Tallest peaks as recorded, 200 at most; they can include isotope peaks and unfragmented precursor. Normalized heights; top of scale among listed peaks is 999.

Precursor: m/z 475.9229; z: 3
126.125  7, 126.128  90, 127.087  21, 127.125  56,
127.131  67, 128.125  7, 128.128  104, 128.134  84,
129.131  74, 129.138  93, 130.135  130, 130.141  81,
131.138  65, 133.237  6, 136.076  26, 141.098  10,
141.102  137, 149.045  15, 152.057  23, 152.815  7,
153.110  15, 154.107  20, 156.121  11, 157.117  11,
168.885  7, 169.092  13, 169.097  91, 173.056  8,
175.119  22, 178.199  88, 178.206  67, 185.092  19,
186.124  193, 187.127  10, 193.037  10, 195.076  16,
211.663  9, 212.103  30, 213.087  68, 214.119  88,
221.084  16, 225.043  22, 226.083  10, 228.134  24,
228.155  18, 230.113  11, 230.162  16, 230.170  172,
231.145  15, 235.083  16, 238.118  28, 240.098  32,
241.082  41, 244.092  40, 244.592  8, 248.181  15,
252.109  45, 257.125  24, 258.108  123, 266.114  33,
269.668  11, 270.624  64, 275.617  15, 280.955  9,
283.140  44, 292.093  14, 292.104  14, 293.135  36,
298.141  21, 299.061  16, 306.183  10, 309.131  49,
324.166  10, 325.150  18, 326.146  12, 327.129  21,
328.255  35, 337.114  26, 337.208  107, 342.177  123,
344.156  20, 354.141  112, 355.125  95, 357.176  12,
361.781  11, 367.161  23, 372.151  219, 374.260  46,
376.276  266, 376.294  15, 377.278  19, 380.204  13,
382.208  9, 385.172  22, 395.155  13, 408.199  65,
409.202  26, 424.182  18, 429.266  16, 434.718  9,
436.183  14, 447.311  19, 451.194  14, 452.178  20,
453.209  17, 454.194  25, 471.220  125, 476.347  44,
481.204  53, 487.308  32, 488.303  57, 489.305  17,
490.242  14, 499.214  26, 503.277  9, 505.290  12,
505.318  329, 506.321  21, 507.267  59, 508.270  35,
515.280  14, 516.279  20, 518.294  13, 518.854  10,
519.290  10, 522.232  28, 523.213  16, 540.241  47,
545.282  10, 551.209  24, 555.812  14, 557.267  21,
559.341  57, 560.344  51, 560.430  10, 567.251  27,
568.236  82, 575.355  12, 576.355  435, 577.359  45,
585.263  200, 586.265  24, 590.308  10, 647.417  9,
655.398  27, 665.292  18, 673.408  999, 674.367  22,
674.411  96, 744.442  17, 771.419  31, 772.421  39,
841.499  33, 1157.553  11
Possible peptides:
- NVQENPAPAEK[TMT6plex] [0.99]
Precursor mass error: +0.4 ppm
Matched intensity: 69%
Cleavages seen: 9 of 10
Protein: Zinc phosphodiesterase ELAC protein 2 (Elac2, Q80Y81)
Location: 462-472
Taxon: Mus musculus
Precursor neutral mass: 1424.747 Da
Order not fixed by the main ion series: N1-V2
Marked peaks: 376.276 = y1 | 505.318 = y2 | 576.355 = y3 | 673.408 = y4 | 337.208 = y4^2 | 744.442 = y5 | 841.499 = y6 | 214.119 = b2 | 342.177 = b3 | 471.220 = b4 | 585.263 = b5 | 487.308 = y2-H2O | 655.398 = y4-H2O | 324.166 = b3-H2O | 325.150 = b3-NH3 | 453.209 = b4-H2O | 454.194 = b4-NH3 | 567.251 = b5-H2O | 568.236 = b5-NH3 | 665.292 = b6-NH3 | 186.124 = a2 | 557.267 = a5 | 141.102 = internal PA-CO | 169.097 = internal PA | 212.103 = internal NP | 226.083 = internal EN-H2O | 228.134 = internal VQ | 230.113 = internal QE-CO | 240.098 = internal QE-H2O | 244.092 = internal EN | 258.108 = internal QE | 283.140 = internal NPA | 298.141 = internal PAE | 354.141 = internal QEN-H2O | 357.176 = internal VQE | 372.151 = internal QEN | 230.170 = intact tag | 126.125 = tag reporter | 126.128 = tag reporter | 127.125 = tag reporter | 127.131 = tag reporter | 128.125 = tag reporter | 128.128 = tag reporter | 128.134 = tag reporter | 129.131 = tag reporter | 129.138 = tag reporter | 130.135 = tag reporter | 130.141 = tag reporter | 131.138 = tag reporter | 187.127 = a2 iso1 | 377.278 = y1 iso1 | 506.321 = y2 iso1 | 577.359 = y3 iso1 | 586.265 = b5 iso1 | 674.411 = y4 iso1

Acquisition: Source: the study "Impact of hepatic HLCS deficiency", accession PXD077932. The sample was prepared from Mus musculus. Recorded for this sample: run type: fraction series; material: liver; genotype: Hlcs floxed; time: 24 h fasted; tmt mix: eGFP-injected control and iCre-injected Hlcs liver knockout; fraction: 20. Proteins were cut into peptides with trypsin. For these measurements the instrument was Orbitrap Fusion Lumos and fragmentation was done by HCD.